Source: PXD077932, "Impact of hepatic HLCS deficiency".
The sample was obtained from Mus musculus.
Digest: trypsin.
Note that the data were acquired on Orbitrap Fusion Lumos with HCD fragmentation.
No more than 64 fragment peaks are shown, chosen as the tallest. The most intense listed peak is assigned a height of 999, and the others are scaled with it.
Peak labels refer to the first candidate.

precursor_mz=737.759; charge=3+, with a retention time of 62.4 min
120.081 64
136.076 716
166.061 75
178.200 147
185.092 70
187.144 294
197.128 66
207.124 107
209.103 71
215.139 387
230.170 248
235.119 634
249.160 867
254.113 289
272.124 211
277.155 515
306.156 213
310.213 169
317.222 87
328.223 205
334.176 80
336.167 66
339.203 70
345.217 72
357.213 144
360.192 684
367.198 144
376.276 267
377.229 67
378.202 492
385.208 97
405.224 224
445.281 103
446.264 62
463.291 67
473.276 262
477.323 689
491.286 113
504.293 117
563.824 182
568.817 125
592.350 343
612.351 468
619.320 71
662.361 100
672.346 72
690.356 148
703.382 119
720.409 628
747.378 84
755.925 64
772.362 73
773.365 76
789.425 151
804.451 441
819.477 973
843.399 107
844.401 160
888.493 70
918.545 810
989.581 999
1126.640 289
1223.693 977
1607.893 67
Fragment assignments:
m/z 136.076: imm(Y)
m/z 185.092: int(PS)
m/z 187.144: int(IT-CO)
m/z 197.128: int(IT-H2O)
m/z 207.124: int(PH-CO)
m/z 209.103: int(HA)
m/z 215.139: int(IT)
m/z 230.170: intact tag
m/z 235.119: int(PH)
m/z 249.160: a2
m/z 254.113: int(PSS-H2O)
m/z 272.124: int(PSS)
m/z 277.155: b2
m/z 306.156: int(PHA)
m/z 310.213: int(ITL-H2O)
m/z 328.223: int(ITL)
m/z 360.192: b3-H2O
m/z 376.276: y1
m/z 378.202: b3
m/z 385.208: int(LPSS)
m/z 405.224: int(PHAV)
m/z 463.291: a4
m/z 473.276: b4-H2O
m/z 477.323: y2
m/z 491.286: b4
m/z 504.293: int(PHAVV)
m/z 563.824: y8²⁺
m/z 592.350: y3
m/z 612.351: y9²⁺
m/z 619.320: int(PSSLPH)
m/z 703.382: y4-NH3
m/z 720.409: y4
m/z 755.925: y12²⁺
m/z 804.451: y13²⁺
m/z 819.477: y5
m/z 918.545: y6
m/z 989.581: y7
m/z 1126.640: y8
m/z 1223.693: y9
m/z 1607.893: y13
Top candidate: YITLLPSSLPHAVVQDTK(+229.16)
Certainty: very high, 99%
Modifications: a TMT 6/10/11-plex tag on K18
Chemical formula: C99[13C]4H168N23[15N]O29
Calculated monoisotopic mass: 2210.2514 Da
Organism: Mus musculus
Measured neutral mass: 2210.255 Da